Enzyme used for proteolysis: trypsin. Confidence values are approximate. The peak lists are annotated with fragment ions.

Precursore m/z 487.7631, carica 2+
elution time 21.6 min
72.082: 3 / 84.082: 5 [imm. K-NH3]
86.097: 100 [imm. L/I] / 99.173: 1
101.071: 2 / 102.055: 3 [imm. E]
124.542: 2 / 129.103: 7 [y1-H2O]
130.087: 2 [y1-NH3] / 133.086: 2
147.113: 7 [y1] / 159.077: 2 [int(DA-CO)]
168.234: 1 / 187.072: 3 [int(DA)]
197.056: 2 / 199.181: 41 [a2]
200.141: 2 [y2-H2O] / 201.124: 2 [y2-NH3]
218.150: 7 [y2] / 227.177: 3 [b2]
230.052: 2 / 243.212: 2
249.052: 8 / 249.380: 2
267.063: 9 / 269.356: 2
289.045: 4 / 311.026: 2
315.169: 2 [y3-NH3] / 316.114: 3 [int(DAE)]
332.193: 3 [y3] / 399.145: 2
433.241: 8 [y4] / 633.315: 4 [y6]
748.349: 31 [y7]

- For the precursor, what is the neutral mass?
  973.512 Da, the result of (m/z minus 1.00728) times 2.

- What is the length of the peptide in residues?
  9 residues in total.

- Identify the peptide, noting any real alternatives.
  LIDAETNAK
How sure: very strong